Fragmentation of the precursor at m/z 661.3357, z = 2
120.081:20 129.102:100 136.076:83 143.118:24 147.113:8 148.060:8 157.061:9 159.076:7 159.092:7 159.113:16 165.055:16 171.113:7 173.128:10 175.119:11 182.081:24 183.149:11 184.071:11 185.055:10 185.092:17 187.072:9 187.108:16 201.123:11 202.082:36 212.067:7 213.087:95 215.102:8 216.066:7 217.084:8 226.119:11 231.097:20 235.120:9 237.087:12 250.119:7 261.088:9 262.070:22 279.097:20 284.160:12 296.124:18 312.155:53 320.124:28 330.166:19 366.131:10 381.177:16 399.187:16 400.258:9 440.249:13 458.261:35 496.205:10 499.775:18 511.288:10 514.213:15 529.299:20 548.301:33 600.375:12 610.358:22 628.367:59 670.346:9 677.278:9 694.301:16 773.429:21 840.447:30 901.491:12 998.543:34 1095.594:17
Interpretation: GIKTEVPDVSNY
Chance of being right: 0.99
Molecular formula: C58H92N14O21; Calculated mass: 1320.6561 Da; Error: +0.5 ppm; Precursor neutral mass: 1320.657 Da; Cleavage: one end was not made by the enzyme; Residues the ladder does not order: G1-I2, K3-T4, P7-D8, V9-S10
Identified fragments:
m/z 182.081: y1
m/z 296.124: y2
m/z 694.301: y6
m/z 171.113: b2
m/z 400.258: b4
m/z 529.299: b5
m/z 628.367: b6
m/z 840.447: b8
m/z 279.097: y2-NH3
m/z 366.131: y3-NH3
m/z 677.278: y6-NH3
m/z 511.288: b5-H2O
m/z 610.358: b6-H2O
m/z 143.118: a2
m/z 600.375: a6
m/z 312.155: int VPD
m/z 330.166: int TEV
m/z 399.187: int PDVS
m/z 458.261: int KTEV
m/z 136.076: immonium Y

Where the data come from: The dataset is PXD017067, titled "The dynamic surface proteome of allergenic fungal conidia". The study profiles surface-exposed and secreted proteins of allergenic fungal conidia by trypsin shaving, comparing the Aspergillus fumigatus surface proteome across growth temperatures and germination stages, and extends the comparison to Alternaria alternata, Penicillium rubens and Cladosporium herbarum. The sample: organism: Alternaria alternata; material: resting conidia. Digest: trypsin. For these measurements the instrument was Q Exactive.